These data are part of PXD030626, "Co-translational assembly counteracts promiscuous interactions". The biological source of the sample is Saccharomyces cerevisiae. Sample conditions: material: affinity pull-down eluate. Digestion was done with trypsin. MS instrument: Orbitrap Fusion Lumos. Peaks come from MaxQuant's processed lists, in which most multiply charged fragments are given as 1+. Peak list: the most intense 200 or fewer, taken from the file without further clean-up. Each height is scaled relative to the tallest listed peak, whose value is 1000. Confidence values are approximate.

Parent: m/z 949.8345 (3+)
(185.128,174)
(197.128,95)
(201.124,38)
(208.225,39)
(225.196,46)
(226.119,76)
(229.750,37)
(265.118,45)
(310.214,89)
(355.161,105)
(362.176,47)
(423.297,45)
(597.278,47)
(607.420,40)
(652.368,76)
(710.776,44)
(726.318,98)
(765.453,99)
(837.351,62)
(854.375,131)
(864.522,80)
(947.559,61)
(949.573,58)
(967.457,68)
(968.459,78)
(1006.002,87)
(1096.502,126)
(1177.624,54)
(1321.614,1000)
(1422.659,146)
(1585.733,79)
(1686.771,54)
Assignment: AILPVILNDLVTYTPQEIQETSMMK
ID confidence: probable
Mods: none | Elemental formula: C127H211N29O40S2 | Intensity explained: 80% | Backbone bonds with an ion: 11 of 24 | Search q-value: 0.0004 | Organism: Saccharomyces cerevisiae | Order not shown by the fragments: A1-I2, L3-I6, L7-V11, P15-Q16, T21-K25
Labelled peaks:
* 1321.61 = y11
* 185.13 = b2
* 1422.66 = y12
* 854.38 = y7
* 1096.50 = y9
* 355.16 = internal PQE
* 726.32 = y6
* 197.13 = internal PV
* 310.21 = internal LPV
* 1585.73 = y13
* 968.46 = y8 13C
* 226.12 = internal PQ
* 652.37 = internal PVILND
* 967.46 = y8
* 837.35 = y7-17
* 1686.77 = y14
* 597.28 = y5
* 423.30 = internal ILPV
* 265.12 = internal TY
* 607.42 = b6
* 201.12 = internal VT